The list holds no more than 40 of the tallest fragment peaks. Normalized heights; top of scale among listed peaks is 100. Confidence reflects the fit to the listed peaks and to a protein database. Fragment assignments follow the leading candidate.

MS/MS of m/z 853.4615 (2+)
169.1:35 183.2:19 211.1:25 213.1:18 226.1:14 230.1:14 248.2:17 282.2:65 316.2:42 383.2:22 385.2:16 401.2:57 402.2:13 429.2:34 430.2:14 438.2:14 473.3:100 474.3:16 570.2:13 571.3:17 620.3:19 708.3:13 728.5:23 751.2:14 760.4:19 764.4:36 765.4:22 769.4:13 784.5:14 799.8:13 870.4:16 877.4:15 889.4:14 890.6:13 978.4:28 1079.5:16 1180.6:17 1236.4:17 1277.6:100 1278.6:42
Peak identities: y2 +TK 248.2; y4 +PQ 473.3; y5 +F 620.3; y7 +GS 764.4; y8 +I 877.4; y9 +T 978.4; y10 +T 1079.5; y11 +T 1180.6; y12 +P 1277.6; b2 +LP 211.1; b3 +A 282.2; b4 +F 429.2; b7 +PTT 728.5; y2-H2O 230.1; a2 183.2; a4 401.2; b4 isotope 430.2; y4 isotope 474.3; y7 isotope 765.4; y12 isotope 1278.6
Sequence: LPAFPTTTIGSFPQTK
Chance of being right: 99%
Modified residues: none
Monoisotopic mass: 1704.9087 Da
Precursor mass error: -0.1 ppm
Intensity explained: 66%
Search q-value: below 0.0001
Protein match: 5-methyltetrahydropteroyltriglutamate--homocysteine methyltransferase (metE, Q117R7)
Organism: Trichodesmium erythraeum
Residues the ladder does not order: L1-P2, G10-S11, P13-Q14, T15-K16

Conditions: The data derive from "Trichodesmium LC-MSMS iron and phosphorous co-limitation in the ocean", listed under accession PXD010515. In terms of species, the sample is from Trichodesmium erythraeum IMS101. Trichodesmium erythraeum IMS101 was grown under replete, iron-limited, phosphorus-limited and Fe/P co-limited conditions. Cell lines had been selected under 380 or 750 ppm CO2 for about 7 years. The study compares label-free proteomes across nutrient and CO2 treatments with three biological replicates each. Recorded for this sample: strain: IMS101. Cleavage enzyme: trypsin. For these measurements the instrument was Orbitrap Fusion. Fragment masses are of low resolution, good to about 0.5 m/z.